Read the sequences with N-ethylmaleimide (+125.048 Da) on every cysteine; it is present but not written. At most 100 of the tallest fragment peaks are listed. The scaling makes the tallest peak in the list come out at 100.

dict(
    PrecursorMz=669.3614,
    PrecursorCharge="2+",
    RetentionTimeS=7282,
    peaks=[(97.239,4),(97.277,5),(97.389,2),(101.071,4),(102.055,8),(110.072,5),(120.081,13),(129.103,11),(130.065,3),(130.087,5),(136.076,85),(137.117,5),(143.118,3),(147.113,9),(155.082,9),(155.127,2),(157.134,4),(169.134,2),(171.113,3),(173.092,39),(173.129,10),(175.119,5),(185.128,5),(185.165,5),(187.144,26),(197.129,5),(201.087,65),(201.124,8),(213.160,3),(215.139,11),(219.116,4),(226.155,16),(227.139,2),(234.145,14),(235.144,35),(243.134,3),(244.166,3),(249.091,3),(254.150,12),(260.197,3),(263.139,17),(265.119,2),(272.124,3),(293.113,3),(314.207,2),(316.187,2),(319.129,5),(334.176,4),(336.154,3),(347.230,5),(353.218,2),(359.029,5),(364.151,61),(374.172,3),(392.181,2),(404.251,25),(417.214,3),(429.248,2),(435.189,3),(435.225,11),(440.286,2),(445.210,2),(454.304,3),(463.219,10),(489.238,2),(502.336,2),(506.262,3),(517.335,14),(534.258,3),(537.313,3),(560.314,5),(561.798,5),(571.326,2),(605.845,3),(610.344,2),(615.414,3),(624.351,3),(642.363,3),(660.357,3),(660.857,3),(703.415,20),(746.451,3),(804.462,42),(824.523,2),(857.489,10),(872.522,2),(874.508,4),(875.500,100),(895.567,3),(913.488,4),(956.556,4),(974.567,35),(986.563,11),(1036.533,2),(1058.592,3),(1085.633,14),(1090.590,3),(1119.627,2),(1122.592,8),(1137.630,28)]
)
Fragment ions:
875.500	y8
136.076	imm(Y)
201.087	b2
364.151	b3
804.462	y7
173.092	a2
974.567	y9
235.144	int. YV-CO
1137.630	y10
404.251	y4
703.415	y6
263.139	int. YV
517.335	y5
234.145	y2
129.103	y1-H2O
435.225	a4
173.129	int. LS-CO
857.489	y8-H2O
463.219	b4
147.113	y1
201.124	int. LS
102.055	imm(E)
347.230	y3
130.087	y1-NH3
560.314	y10-H2O++
956.556	y9-H2O
334.176	int. YVA
374.172	int. EYV-H2O
293.113	int. EY
660.857	p-H2O++ 13C
660.357	p-H2O++
506.262	a5
171.113	int. VA
534.258	b5
143.118	int. VA-CO
336.154	a3
429.248	y8-H2O++
445.210	b4-H2O
1119.627	y10-H2O
265.119	int. EY-CO
392.181	int. EYV
Peptide matches:
1) AEYVATWLGLSK: 99%
Formula: C63H96N14O18
Calculated mass: 1336.7027 Da
Precursor mass error: +4.1 ppm
Bonds covered: 10 of 11
Protein: long-chain-fatty-acid--CoA ligase (Fatp1, E1JHE4)
Position in protein: 237-248
Organism: Drosophila melanogaster
Neutral mass: 1336.708 Da
Probably mixed in: TITM(ox)QMELLLK, 2+, precursor 668.87. Ions: b2 215.139, y2 260.197, b3 316.187, y6 746.451, y7 874.508, y9 1122.592

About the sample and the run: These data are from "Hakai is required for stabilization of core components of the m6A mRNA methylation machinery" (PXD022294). Source organism: Drosophila melanogaster. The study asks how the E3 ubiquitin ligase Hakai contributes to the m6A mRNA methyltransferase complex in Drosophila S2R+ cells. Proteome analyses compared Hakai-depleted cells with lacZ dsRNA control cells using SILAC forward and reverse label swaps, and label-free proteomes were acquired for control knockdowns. Conditions of this sample: strain: S2R+; material: cells; silac mix: Hakai knockdown (heavy) vs lacZ control knockdown (light), forward. Protease used: trypsin. The instrument in this experiment was Q Exactive Plus; ions were fragmented by HCD.